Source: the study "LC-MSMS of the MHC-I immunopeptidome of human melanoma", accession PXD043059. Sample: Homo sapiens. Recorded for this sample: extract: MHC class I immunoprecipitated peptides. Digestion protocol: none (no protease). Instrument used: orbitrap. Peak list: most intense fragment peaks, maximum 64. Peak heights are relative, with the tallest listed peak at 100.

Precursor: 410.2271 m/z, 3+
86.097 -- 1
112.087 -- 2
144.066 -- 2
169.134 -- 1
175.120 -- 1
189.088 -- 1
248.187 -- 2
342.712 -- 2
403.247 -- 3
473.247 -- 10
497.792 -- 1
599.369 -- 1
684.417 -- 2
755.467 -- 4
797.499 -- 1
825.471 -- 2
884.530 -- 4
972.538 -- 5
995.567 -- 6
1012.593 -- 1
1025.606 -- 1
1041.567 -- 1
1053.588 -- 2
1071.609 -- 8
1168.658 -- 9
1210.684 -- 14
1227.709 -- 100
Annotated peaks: {"y1": 175.120, "y6": 684.417, "y6 2+": 342.712, "y7": 797.499, "y8": 884.530, "y9": 1012.593, "y9-NH3": 995.567, "y9-H2O 2+": 497.792, "a2": 189.088, "imm. L/I": 86.097, "imm. R-NH3": 112.087}
Candidate peptides:
1. DTQSIGPKVQR (highly likely)
Monoisotopic mass: 1227.6571 Da; Precursor error: +1.9 ppm; Share of listed intensity explained: 12%; Bond coverage: 5 of 10; Protein's organism: Homo sapiens; Measured neutral mass: 1227.659 Da; Order taken from the database: D1-T2, G6-Q10
Probably mixed in: RVFPVRPGSGR, charge 3, m/z 409.91; its peaks: b3 403.247, y5 473.247, b5 599.369, b6 755.467, y8 825.471, y9 972.538, y10 1071.609